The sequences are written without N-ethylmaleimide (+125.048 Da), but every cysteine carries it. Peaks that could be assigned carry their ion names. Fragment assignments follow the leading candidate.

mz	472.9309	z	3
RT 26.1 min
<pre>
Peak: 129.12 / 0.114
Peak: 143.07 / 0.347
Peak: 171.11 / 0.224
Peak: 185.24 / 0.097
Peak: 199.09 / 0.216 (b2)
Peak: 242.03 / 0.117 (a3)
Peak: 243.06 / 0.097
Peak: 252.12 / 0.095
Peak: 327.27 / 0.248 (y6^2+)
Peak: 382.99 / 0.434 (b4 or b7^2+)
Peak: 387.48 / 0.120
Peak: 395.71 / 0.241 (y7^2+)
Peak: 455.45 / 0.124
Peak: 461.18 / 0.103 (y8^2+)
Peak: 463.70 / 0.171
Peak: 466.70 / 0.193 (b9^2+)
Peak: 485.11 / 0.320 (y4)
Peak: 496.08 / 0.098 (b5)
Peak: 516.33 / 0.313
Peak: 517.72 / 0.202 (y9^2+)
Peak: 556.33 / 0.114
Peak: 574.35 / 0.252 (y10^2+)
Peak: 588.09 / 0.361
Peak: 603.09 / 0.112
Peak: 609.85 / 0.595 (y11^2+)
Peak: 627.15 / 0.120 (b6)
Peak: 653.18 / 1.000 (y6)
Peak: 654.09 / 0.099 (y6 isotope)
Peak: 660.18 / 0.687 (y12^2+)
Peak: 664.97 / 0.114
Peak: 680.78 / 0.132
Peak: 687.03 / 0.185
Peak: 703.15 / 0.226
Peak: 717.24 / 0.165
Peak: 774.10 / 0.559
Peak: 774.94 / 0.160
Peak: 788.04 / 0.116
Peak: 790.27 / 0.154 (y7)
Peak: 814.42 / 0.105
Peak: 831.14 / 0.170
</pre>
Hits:
* PTAIIMHPAPVNR (very strong)
Precursor mass error: +0.1 ppm; Intensity explained: 55%; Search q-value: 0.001

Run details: Digestion was done with trypsin. Fragmentation by HCD; spectra measured on Orbitrap Fusion Lumos. Fragments were measured at unit resolution, so match them within 0.5 m/z.